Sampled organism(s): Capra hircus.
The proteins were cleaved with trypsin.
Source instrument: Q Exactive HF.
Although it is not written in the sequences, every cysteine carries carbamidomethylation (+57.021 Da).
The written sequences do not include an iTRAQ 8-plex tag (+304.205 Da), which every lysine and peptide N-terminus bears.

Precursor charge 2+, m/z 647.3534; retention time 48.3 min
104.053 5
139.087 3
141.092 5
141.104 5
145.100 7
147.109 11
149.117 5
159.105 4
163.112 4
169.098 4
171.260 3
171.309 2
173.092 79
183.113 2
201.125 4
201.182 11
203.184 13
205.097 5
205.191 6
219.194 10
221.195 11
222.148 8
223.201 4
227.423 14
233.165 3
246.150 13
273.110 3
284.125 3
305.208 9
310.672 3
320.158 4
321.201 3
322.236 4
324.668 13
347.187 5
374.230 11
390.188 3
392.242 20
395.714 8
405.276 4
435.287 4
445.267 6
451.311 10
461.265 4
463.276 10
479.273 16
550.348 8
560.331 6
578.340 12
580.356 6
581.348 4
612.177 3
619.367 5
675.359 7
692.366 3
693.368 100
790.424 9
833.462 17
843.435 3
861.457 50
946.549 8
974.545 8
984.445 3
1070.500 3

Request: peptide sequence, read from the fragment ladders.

The precursor sits at m/z 647.3534 with charge 2+, so the neutral mass is 1292.692 Da.

b ions read from the N-terminal end; the starting point is a proton (1.007):
b1 392.242: +391.235 = S with the terminal +304.21
b2 479.273: +87.031 = S
b3 578.340: +99.067 = V
b4 693.368: +115.028 = D
b5 790.424: +97.056 = P
b6 861.457: +71.033 = A
b7 974.545: +113.088 = L/I
The last b ion falls 301.14 short of MH+ minus water, which corresponds to a gap, not read here

The steps fix SSVDPAL[gap 301.14], where a mass stands for residues that they leave open. L = Leu or Ile.

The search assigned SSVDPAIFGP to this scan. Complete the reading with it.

FGP weighs 301.143, for the gap of 301.14.
The peptide's calculated mass is 1292.692 Da.

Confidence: firm
Fragment annotation: b4 at 693.368 | y2 at 173.092 | b6 at 861.457 | b1 at 392.242 | a6 at 833.462 | b2 at 479.273 | b3 at 578.340 | b5 at 790.424 | tag ion at 305.208 | b7 at 974.545 | a7 at 946.549 | a3 at 550.348 | b4-H2O at 675.359 | b3-H2O at 560.331 | int FG at 205.097 | y3 at 320.158 | int PA at 169.098 | b2-H2O at 461.265 | b6-H2O at 843.435